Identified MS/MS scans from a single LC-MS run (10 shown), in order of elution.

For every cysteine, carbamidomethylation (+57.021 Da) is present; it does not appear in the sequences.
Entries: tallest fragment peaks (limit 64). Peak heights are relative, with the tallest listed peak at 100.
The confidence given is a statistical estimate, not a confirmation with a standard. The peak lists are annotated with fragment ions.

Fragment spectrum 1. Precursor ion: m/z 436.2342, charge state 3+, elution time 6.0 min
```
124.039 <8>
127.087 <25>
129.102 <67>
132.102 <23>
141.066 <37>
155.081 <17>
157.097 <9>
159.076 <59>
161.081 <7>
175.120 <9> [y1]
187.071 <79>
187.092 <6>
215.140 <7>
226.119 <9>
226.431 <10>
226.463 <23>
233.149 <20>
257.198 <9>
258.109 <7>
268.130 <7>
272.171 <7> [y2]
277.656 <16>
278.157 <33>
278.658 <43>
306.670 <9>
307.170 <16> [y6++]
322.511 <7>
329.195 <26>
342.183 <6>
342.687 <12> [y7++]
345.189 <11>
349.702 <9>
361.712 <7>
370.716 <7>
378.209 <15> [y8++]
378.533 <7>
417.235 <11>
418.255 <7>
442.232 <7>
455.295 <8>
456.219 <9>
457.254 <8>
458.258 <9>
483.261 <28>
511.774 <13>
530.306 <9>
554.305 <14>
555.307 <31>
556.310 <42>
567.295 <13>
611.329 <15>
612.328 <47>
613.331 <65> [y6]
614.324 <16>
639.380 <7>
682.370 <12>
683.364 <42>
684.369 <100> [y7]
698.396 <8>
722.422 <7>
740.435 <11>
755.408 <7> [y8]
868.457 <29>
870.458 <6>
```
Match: AGQPPTAAAAAQPR
Confidence in the match: 90%
PTMs: none

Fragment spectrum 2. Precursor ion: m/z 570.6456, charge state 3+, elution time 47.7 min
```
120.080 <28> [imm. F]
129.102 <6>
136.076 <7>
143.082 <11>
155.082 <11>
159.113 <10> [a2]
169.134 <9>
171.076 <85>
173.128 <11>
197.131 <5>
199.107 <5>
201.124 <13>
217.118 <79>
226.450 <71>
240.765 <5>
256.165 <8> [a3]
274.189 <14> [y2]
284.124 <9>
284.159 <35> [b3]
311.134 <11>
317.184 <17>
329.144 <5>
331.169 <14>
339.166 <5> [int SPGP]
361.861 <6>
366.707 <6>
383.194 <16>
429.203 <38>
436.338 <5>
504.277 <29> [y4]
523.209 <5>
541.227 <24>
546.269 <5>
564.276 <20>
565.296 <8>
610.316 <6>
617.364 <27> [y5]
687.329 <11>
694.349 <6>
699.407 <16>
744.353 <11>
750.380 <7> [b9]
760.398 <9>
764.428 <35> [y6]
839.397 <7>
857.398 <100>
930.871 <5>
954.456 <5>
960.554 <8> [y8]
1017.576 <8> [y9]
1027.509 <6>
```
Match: VSPGPSPAGPVFLTEVR
Confidence in the match: 90%
PTMs: none

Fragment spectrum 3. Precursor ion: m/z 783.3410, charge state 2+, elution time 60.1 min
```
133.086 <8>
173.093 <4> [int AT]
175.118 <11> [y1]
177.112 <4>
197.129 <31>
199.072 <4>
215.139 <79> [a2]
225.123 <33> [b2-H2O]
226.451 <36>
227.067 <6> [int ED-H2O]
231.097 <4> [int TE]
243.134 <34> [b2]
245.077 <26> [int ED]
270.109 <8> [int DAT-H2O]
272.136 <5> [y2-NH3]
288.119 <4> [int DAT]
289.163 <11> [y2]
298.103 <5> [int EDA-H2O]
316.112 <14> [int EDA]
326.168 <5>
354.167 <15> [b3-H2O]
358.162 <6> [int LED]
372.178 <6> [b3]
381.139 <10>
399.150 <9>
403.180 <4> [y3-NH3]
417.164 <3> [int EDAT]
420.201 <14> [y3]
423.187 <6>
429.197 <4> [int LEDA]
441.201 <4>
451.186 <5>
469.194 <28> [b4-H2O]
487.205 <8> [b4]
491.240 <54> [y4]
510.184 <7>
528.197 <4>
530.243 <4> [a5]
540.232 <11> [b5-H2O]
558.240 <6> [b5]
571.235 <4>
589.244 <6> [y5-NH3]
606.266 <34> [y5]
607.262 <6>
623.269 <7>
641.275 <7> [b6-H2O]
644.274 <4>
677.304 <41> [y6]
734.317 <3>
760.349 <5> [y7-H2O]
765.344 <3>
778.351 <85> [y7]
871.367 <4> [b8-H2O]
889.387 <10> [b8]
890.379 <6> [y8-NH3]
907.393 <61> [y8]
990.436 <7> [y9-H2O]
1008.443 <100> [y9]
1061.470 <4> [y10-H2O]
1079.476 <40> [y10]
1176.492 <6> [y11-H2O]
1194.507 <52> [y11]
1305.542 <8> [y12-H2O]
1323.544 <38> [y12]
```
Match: ELEDATETADAMNR
Confidence in the match: 99%
PTMs: none

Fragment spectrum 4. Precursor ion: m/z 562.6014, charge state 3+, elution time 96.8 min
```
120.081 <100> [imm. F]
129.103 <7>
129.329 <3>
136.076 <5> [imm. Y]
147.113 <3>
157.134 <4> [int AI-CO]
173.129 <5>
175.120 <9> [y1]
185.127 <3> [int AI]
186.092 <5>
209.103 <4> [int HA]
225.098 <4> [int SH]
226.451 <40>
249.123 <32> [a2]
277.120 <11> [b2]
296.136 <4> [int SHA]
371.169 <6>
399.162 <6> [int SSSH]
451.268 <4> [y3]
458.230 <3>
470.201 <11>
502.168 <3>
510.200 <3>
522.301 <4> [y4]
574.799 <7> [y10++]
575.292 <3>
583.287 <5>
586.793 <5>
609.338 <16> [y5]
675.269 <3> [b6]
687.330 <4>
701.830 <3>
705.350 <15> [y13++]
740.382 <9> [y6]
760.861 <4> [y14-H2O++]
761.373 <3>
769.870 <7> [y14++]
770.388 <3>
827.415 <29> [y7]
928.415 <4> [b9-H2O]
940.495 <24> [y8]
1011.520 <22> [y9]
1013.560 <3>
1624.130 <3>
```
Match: FESSSHAISMSAYLR
Confidence in the match: 99%
PTMs: none

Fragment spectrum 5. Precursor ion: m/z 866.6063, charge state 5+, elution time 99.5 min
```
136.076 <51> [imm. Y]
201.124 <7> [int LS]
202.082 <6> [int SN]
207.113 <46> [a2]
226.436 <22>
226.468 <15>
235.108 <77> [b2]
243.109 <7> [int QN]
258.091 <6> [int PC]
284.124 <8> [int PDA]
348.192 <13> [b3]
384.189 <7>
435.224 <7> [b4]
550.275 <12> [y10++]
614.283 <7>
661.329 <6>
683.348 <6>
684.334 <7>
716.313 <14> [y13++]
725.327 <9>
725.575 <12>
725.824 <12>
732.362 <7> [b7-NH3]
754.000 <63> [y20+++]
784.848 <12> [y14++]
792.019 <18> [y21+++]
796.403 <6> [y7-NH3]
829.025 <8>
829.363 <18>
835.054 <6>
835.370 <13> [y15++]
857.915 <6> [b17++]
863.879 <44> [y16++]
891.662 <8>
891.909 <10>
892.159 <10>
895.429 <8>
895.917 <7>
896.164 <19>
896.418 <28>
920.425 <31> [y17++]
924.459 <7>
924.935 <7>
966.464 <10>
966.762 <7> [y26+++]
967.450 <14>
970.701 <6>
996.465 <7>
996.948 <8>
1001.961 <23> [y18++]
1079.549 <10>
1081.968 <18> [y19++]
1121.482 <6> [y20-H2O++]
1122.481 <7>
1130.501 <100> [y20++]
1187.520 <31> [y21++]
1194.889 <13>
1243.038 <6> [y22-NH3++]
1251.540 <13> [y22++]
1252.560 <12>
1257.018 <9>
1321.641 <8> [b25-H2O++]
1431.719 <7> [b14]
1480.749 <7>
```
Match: YALSNSIGPVREGSPDALQNPCYIGTHGCDTNAACRPGPR
Confidence in the match: 90%
PTMs: only the fixed ones

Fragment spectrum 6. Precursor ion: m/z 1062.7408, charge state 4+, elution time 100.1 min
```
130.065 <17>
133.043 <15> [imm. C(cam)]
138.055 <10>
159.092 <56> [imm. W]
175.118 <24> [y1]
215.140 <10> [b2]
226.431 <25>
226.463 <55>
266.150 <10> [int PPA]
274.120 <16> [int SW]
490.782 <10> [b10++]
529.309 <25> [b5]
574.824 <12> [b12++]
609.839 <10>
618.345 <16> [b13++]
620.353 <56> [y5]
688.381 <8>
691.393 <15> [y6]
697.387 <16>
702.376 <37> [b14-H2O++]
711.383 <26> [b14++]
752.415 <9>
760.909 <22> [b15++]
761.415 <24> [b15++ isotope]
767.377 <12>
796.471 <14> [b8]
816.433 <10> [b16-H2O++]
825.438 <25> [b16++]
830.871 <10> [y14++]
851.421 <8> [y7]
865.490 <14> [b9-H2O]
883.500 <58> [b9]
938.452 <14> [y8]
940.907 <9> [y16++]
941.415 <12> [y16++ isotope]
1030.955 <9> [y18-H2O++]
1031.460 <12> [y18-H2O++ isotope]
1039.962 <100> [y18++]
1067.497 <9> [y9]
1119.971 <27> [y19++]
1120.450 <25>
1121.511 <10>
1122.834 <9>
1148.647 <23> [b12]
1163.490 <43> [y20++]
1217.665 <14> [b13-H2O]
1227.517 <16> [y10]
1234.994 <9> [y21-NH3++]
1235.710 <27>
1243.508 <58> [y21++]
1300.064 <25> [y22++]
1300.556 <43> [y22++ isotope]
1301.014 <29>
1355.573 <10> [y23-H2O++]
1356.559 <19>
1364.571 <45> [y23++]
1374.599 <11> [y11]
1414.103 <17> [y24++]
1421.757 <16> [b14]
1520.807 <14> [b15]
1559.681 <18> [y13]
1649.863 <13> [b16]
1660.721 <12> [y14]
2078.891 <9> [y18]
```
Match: LTSARPGLSPPASWVEICSCPTGYTGQFCESCAPGYKR
Confidence in the match: 99%
PTMs: only the fixed ones

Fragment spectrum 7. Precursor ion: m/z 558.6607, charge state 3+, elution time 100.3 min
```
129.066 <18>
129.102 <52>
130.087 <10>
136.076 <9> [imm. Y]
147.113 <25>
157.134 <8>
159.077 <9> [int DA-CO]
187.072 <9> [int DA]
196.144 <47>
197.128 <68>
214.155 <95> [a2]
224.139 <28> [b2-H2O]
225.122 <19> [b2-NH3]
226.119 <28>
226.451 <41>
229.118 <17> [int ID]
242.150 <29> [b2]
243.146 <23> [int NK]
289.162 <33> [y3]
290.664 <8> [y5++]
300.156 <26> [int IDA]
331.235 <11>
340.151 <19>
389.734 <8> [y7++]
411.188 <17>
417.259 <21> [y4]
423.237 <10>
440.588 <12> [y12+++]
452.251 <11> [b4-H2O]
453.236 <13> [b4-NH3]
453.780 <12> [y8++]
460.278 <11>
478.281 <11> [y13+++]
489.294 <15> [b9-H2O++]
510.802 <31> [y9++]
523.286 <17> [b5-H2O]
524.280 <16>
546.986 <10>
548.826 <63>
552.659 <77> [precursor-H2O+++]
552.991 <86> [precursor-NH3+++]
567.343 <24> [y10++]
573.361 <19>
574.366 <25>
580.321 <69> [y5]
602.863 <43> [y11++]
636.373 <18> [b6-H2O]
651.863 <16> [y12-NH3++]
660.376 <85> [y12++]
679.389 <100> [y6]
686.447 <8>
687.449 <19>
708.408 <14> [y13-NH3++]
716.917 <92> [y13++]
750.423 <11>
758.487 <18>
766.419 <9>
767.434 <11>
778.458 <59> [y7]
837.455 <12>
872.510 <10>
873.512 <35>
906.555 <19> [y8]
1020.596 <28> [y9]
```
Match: QIIDAINKVVYKGGR
Confidence in the match: 99%
PTMs: none

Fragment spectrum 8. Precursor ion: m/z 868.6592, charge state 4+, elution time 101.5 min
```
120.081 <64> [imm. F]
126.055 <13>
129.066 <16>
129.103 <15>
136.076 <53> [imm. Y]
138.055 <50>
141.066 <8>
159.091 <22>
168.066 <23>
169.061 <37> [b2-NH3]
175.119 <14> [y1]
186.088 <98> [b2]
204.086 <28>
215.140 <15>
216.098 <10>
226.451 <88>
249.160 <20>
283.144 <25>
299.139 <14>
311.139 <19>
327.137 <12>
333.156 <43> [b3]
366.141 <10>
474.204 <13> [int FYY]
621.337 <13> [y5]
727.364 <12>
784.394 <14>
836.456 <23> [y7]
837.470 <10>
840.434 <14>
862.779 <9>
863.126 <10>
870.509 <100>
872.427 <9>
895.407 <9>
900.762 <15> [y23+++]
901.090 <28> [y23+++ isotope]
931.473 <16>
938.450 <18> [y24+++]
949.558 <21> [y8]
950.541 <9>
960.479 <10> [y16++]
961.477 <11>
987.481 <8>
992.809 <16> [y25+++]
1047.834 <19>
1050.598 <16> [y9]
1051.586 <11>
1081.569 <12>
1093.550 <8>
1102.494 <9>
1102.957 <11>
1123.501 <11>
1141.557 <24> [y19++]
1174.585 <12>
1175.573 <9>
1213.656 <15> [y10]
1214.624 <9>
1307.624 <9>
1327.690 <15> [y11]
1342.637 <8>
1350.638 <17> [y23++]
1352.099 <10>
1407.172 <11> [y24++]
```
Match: GQFYYISDDTPHQSYDNLNYTLSKEFGLR
Confidence in the match: 99%
PTMs: none

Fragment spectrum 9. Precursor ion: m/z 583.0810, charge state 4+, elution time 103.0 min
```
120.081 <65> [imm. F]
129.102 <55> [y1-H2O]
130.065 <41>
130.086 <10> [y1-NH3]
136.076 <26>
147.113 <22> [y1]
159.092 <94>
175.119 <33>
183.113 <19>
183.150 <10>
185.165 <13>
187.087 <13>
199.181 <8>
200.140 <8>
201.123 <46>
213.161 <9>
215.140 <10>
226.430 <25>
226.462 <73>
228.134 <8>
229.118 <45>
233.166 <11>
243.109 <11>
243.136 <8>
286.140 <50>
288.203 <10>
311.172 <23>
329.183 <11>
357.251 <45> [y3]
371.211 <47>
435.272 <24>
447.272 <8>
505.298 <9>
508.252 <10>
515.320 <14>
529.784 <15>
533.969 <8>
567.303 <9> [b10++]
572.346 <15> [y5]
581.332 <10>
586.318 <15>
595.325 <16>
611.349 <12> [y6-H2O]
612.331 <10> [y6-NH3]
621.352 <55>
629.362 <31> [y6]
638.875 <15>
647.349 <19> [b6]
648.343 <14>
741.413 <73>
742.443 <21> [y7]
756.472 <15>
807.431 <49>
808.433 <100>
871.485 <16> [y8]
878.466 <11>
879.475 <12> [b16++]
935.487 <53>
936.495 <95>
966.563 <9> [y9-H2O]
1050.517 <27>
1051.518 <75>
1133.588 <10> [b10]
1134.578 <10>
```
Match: KVTFNGLNQMIVIELGTNPLK
Confidence in the match: 90%
PTMs: none

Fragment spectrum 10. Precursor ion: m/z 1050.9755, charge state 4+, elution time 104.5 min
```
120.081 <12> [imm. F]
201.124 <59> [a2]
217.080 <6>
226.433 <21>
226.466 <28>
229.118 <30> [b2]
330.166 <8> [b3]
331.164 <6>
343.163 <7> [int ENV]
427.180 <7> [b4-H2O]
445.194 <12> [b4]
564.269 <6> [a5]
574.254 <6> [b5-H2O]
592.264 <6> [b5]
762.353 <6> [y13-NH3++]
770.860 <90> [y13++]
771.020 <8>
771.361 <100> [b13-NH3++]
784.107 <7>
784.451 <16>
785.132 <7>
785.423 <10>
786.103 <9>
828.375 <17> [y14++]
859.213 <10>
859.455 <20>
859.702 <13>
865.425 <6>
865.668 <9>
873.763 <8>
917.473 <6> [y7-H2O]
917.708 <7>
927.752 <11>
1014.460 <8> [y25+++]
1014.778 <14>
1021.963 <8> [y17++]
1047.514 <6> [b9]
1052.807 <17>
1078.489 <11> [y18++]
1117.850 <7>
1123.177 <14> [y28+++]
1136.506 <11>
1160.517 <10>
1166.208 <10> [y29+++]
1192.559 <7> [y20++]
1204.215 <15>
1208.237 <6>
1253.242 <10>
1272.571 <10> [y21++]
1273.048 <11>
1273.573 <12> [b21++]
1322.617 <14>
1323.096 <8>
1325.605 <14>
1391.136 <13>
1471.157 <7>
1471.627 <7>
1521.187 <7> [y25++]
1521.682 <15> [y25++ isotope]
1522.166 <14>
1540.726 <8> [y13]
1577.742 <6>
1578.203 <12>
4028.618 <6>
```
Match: DLTDFLENVLTCHVCLDICNIDPSCGFGSWRPSFR
Confidence in the match: 90%
PTMs: only the fixed ones

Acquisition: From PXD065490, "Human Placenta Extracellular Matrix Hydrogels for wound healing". Species: Homo sapiens. Protease: trypsin. Instrument | Orbitrap Exploris 480.